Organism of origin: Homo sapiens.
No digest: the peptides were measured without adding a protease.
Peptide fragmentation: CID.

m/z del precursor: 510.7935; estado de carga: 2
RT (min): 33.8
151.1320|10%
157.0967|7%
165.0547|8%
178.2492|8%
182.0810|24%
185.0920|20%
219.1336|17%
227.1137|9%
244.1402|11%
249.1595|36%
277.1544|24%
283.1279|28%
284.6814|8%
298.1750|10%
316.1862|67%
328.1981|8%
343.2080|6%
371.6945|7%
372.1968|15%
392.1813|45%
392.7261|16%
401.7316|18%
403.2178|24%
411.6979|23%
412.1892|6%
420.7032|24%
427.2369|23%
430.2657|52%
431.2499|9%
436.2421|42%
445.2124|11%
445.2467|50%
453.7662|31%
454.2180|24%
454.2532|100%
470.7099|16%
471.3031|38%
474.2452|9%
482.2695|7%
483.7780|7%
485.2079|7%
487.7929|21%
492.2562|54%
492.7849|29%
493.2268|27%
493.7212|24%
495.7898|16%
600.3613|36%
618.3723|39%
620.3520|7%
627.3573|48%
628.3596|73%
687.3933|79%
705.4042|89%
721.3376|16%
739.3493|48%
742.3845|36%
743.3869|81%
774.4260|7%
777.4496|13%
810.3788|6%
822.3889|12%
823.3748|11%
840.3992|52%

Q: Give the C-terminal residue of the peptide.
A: L/I (leucine or isoleucine).

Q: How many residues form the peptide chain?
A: The peptide is 9 residues long.

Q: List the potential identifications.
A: SRVKFSPSL [0.99]

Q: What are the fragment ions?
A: y2 219.1336, y3 316.1862, y4 403.2178, y7 777.4496, b2 244.1402, b3 343.2080, b4 471.3031, b5 618.3723, b6 705.4042, b7++ 401.7316, b8++ 445.2467, y3-H2O 298.1750, b2-NH3 227.1137, b5-H2O 600.3613, b6-H2O 687.3933, b7-H2O++ 392.7261, b8-H2O++ 436.2421